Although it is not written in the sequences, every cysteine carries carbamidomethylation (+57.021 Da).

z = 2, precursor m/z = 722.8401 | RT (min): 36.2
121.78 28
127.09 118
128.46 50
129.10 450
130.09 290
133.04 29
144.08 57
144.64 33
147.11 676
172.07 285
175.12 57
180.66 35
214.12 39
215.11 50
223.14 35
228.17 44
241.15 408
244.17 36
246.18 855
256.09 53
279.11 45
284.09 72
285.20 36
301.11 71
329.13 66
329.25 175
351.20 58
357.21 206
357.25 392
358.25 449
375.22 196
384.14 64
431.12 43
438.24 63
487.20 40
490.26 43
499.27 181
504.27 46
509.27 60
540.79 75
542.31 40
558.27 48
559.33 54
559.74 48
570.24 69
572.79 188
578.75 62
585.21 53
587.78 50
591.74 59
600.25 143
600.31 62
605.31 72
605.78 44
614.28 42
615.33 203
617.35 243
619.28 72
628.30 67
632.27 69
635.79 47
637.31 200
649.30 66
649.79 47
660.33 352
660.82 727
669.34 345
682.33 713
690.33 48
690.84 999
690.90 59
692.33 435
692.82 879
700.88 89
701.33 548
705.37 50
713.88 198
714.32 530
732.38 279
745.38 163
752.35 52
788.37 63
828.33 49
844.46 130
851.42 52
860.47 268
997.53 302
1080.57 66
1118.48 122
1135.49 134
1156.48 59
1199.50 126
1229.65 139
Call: (+43.01)-QEM(+15.99)HKDLEEVK
Confidence: 85%
Next best: something else (prob. 15%)
Elemental formula: C59H97N17O23S; Calculated monoisotopic mass: 1443.6664 Da; Precursor mass error: -0.5 ppm; Intensity explained: 47%; Backbone bonds with an ion: 10 of 10; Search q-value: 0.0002; Protein: Apolipoprotein A-I (APOA1, P15497); Organism: Bos taurus; Order not fixed by the main ion series: none
Fragment annotation: 129.10 y1-H2O | 130.09 y1-NH3 | 144.08 a1 | 147.11 y1 | 172.07 b1 | 228.17 y2-H2O | 246.18 y2 | 284.09 b2-NH3 | 301.11 b2 | 357.21 y3-H2O | 375.22 y3 | 431.12 b3-NH3 | 487.20 DLEE internal | 490.26 y8-H2O++ | 499.27 y8++ | 504.27 y4 | 540.79 y9-CH4SO++ | 572.79 y9++ | 585.21 b4 | 591.74 b9-NH3++ | 600.25 b9++ | 605.31 y10-CH4SO++ | 617.35 y5 | 628.30 y10-H2O++ | 637.31 y10++ | 649.30 b5-CH4SO | 649.79 b10++ | 690.84 prec-CH4SO++ | 714.32 prec-NH3++ | 732.38 y6 | 828.33 b6 | 860.47 y7 | 997.53 y8 | 1080.57 y9-CH4SO | 1135.49 b9-CH4SO | 1199.50 b9

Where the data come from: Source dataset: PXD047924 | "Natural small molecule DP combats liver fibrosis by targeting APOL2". The sample material stems from Homo sapiens. Recorded for this sample: strain: LX-2; material: hepatic stellate cells (live-cell labeling); comparison: 20 µM DP-PT probe versus 20 µM DP-PT probe plus 100 µM DP. Peptides were generated by digestion with trypsin. Instrument: Q Exactive (fragmentation by HCD).